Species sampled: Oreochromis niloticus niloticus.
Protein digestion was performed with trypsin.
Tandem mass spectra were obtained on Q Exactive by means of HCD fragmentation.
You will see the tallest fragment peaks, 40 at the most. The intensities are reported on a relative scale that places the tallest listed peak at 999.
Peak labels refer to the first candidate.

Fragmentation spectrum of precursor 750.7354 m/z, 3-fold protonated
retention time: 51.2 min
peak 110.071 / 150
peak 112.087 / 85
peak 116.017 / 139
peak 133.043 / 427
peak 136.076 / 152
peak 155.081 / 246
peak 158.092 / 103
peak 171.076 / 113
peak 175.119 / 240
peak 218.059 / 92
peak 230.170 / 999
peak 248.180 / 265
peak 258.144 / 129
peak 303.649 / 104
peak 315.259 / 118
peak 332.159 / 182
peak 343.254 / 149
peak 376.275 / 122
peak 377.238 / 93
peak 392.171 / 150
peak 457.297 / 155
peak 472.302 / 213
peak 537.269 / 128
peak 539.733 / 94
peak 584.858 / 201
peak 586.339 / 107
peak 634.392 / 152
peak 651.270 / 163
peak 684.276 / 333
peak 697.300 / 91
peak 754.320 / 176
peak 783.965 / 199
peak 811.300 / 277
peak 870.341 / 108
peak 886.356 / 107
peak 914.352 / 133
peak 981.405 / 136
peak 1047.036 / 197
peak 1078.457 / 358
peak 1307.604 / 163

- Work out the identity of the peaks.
  tag ion (230.170); imm C(cam) (133.043); y(5) (684.276); y(1) (175.119); b(4) 2+ (472.302); b(6) 2+ (584.858); b(10) 2+ (783.965); y(11) (1307.604); b(2) (457.297); b(7) 2+ (634.392); imm Y (136.076); y(3) (392.171); b(1) (343.254); a(1) (315.259); y(7) (870.341); b(3) (586.339); y(1)-NH3 (158.092); imm R-NH3 (112.087)

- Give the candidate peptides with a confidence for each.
  [TMT6plex]-INEK[TMT6plex]PQVIADYEC[Carbamidomethyl]GR
Match confidence: 99%

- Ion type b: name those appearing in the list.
  b1, b2, b3, b4, b6, b7 and b10.

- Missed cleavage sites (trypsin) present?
  No, none.

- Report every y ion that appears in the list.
  y1, y3, y5, y7 and y11.